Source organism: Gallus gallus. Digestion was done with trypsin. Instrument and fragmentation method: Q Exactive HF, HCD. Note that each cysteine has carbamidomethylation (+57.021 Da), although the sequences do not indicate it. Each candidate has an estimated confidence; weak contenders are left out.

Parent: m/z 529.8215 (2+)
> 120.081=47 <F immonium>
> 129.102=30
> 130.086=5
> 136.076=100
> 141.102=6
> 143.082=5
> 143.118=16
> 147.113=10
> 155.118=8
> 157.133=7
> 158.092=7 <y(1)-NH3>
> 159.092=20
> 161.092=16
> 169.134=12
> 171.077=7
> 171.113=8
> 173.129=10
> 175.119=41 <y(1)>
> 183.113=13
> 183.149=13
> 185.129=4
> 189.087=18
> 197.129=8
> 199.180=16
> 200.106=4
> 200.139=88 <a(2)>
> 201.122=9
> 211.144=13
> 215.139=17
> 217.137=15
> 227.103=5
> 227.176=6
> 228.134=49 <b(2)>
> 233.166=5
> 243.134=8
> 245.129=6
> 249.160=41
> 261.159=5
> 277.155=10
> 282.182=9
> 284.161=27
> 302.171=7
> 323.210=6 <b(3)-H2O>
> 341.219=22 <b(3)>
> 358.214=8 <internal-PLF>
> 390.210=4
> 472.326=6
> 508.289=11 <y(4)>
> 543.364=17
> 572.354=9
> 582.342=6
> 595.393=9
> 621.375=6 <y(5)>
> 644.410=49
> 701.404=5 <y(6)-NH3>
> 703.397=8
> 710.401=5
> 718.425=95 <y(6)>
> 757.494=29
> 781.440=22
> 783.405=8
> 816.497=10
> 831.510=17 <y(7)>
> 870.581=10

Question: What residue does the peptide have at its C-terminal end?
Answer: Arginine, R.

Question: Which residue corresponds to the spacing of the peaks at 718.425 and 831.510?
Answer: The step is 113.085; leucine or isoleucine (L/I) has residue mass 113.084 and matches it.

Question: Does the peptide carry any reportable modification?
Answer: No, there is none to report.

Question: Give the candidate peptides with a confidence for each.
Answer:
#1 NLLPLFVSR (99%)

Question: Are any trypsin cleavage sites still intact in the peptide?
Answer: The peptide contains none.

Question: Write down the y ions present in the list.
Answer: y1, y4, y5, y6 and y7.

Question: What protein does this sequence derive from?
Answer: Large ribosomal subunit protein uL10m (MRPL10, A0A8V0ZP71), residues 139 to 147.